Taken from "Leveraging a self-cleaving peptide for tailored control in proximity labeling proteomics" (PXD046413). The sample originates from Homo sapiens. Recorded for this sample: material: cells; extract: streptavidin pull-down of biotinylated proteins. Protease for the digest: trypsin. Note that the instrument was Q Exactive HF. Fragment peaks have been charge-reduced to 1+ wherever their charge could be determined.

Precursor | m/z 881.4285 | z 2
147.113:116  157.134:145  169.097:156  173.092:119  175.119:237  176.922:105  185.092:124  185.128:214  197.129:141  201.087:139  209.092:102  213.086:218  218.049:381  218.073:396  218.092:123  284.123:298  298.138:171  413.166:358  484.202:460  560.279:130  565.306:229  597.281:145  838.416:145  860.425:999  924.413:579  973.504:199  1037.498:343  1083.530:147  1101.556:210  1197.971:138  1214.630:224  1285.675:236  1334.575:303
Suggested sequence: DPAEALQLPM(+15.99)DYVQR, probability 99%
Modifications: oxidation on M10 | Monoisotopic mass: 1760.8403 Da | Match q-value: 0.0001 | Organism: Homo sapiens | Observed mass: 1760.842 Da | Order not shown by the fragments: D1-P2, P9-D11, Y12-Q14
Fragment ions: y1 = 175.119 | a2 = 185.092 | b2 = 213.086 | b3 = 284.123 | int PAE = 298.138 | b4 = 413.166 | b5 = 484.202 | y4 = 565.306 | b6 = 597.281 | b8 = 838.416 | y7-64 = 860.425 | y7 = 924.413 | y8-64 = 973.504 | y8 = 1037.498 | y9-64 = 1101.556 | y11-64 = 1285.675